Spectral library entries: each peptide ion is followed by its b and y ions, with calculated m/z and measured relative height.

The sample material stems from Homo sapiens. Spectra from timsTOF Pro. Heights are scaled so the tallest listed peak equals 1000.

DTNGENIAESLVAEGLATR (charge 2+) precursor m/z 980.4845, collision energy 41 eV
646.352|1000 = y6
744.316|893 = b7
717.389|825 = y7
517.309|813 = y5
944.396|757 = b9
347.204|537 = y3
631.232|491 = b6
1216.653|463 = y12
1443.780|452 = y14
815.353|424 = b8
517.189|407 = b5
276.167|401 = y2
388.146|345 = b4
1145.616|333 = y11
1016.573|316 = y10
1684.802|294 = b17
816.457|288 = y8
1031.428|215 = b10
460.288|169 = y4
1443.660|141 = b14
929.541|136 = y9
1144.512|119 = b11
1329.737|113 = y13
1243.580|56 = b12

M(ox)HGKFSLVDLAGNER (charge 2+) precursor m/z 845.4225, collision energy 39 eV
774.374|1000 = y7
659.347|905 = y6
418.204|798 = y3
873.442|679 = y8
704.318|548 = b6
1031.498|428 = b9
817.403|286 = b7
916.471|155 = b8
986.527|119 = y9

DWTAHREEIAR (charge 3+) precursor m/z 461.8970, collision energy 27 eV
541.789|1000 = y9++
491.265|538 = y8++
488.283|173 = y4
359.240|155 = y3
302.114|114 = b2
617.325|112 = y5
246.156|106 = y2
455.746|97 = y7++
448.704|84 = b7++
403.161|75 = b3
773.426|74 = y6
387.217|65 = y6++
605.286|61 = b10++
634.828|46 = y10++
569.767|45 = b9++

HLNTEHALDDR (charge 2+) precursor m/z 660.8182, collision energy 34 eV
589.294|1000 = y5
726.353|750 = y6
466.241|729 = b4
732.342|667 = b6
290.146|635 = y2
251.150|573 = b2
1183.570|573 = y10
518.257|531 = y4
803.379|521 = b7
1070.486|510 = y9
956.443|448 = y8
1031.490|344 = b9
855.396|229 = y7
595.283|125 = b5

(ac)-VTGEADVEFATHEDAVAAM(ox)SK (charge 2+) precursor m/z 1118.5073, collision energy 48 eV
615.262|1000 = b6
693.360|916 = y7
937.430|699 = y9
523.254|675 = y5
500.235|663 = b5
990.441|614 = b9
429.198|554 = b4
843.373|410 = b8
1074.488|374 = y10
1614.692|277 = b15
452.217|181 = y4
300.155|133 = b3
714.330|120 = b7

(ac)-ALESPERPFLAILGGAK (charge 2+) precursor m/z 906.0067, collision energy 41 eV
275.171|1000 = y3
332.193|982 = y4
445.277|982 = y5
629.398|947 = y7
218.150|631 = y2
356.182|482 = b3
986.603|421 = y10
1479.821|412 = b13
1366.737|395 = b12
1368.800|351 = y13
558.361|324 = y6
825.410|307 = b7
443.214|298 = b4
1182.615|290 = b10
742.482|211 = y8
1069.531|123 = b9
1142.704|105 = y11
669.309|88 = b6
1253.652|88 = b11

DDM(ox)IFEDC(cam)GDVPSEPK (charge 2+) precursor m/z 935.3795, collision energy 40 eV
557.293|1000 = y5
378.097|355 = b3
828.410|234 = y8
638.249|203 = b5
491.181|165 = b4
1103.467|154 = y10
244.166|146 = y2
767.292|101 = b6
373.208|99 = y3
988.440|97 = y9
1214.398|97 = b10
1232.510|87 = y11
1410.519|87 = b12
1492.662|85 = y13
882.319|83 = b7
460.240|81 = y4
1313.466|73 = b11
1379.578|57 = y12
656.361|38 = y6
771.388|35 = y7
1042.349|17 = b8
1626.593|17 = b14

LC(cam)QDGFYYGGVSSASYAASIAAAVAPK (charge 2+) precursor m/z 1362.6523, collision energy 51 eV
517.208|1000 = b4
721.297|908 = b6
1047.424|877 = b8
627.382|723 = y7
1219.668|708 = y13
485.308|615 = y5
1290.705|354 = y14
414.271|338 = y4
898.536|231 = y10
884.361|185 = b7

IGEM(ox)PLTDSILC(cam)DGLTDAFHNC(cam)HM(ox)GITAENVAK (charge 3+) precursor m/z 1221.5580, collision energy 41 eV
447.191|1000 = b4
1186.589|962 = y11
730.835|850 = y13++
1102.006|812 = b20++
1159.020|812 = y21++
873.402|700 = b8
758.375|650 = b7
431.261|550 = y4
1346.619|550 = y12
1503.673|525 = y27++
1186.602|488 = b11
1101.507|475 = y20++
300.155|425 = b3

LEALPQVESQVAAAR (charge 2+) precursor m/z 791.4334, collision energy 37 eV
427.255|1000 = b4
314.171|926 = b3
930.500|758 = y9
388.230|653 = y4
487.299|610 = y5
243.134|526 = b2
652.366|516 = b6
702.389|495 = y7
615.357|484 = y6
1194.636|379 = b11
1058.559|242 = y10
751.435|232 = b7
831.432|232 = y8
1155.612|211 = y11

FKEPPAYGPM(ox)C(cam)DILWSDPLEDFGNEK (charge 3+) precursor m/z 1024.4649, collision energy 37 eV
709.315|1000 = y6
582.264|685 = y10++
524.751|637 = y9++
1091.477|609 = y18++
838.358|589 = y7
1012.450|534 = b17++
954.937|486 = b16++
447.220|479 = y4
625.780|479 = y11++
417.213|466 = b7++
1239.553|459 = b21++
1398.620|459 = b24++
951.442|445 = y8
276.171|438 = b2
718.820|425 = y12++
1163.521|425 = y10
670.356|418 = b6
911.421|404 = b15++
405.213|397 = b3
833.419|397 = b7
775.362|384 = y13++
1048.495|384 = y9
1285.564|384 = y22++
1119.988|377 = y19++
969.433|343 = y16++
1313.087|329 = b22++
705.297|322 = b12++
502.266|301 = b4
1334.091|301 = y23++
1117.518|260 = b19++
1201.519|260 = y20++
818.381|247 = b14++
889.418|247 = y15++
1182.040|247 = b20++
1060.976|212 = b18++
594.288|185 = y5
599.319|171 = b5
1250.554|137 = y11
890.441|82 = b8
761.839|75 = b13++
1549.717|75 = y13
1635.755|75 = b14
390.198|68 = y3
1436.633|68 = y12

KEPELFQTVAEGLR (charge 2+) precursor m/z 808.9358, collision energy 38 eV
1020.547|1000 = y9
745.420|990 = y7
1359.727|808 = y12
1262.674|677 = y11
873.479|646 = y8
474.267|596 = y4
597.324|565 = b5
345.224|535 = y3
545.304|515 = y5
484.240|505 = b4
258.145|455 = b2
872.451|434 = b7
644.373|414 = y6
1133.631|374 = y10
744.393|202 = b6
1488.769|101 = y13